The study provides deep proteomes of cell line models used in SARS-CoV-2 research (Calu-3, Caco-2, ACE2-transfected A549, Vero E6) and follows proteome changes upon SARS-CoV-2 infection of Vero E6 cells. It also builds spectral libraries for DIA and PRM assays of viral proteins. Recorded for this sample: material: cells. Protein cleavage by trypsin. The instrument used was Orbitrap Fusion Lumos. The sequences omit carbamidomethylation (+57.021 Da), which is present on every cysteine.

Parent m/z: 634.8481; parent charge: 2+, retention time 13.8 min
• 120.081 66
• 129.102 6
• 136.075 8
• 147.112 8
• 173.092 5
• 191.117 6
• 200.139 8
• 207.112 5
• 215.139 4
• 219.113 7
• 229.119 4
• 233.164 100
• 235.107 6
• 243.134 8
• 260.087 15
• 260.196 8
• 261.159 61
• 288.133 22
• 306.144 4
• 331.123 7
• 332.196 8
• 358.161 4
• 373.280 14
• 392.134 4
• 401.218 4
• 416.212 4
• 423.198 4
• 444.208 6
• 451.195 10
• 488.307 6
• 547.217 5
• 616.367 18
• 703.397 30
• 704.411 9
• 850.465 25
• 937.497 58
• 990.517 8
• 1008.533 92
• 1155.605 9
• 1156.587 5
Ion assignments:
| m/z | ion |
|---|---|
| 147.112 | y1 |
| 260.196 | y2 |
| 373.280 | y3 |
| 488.307 | y4 |
| 616.367 | y6 |
| 703.397 | y7 |
| 850.465 | y8 |
| 937.497 | y9 |
| 1008.533 | y10 |
| 1155.605 | y11 |
| 261.159 | b2 |
| 332.196 | b3 |
| 129.102 | y1-H2O |
| 990.517 | y10-H2O |
| 401.218 | b4-H2O |
| 233.164 | a2 |
| 191.117 | internal FA-CO |
| 207.112 | internal SF-CO |
| 219.113 | internal FA |
| 229.119 | internal DL |
| 235.107 | internal SF |
| 288.133 | internal FAS-H2O |
| 306.144 | internal FAS |
| 331.123 | internal SGAD |
| 120.081 | Imm-F |
Putative peptide: LFASFSGADLLK [0.99]
Elemental formula: C60H93N13O17; Precursor error: +0.3 ppm; Cleavages seen: 10 of 11; Observed mass: 1267.682 Da; Residues the ladder does not order: G7-A8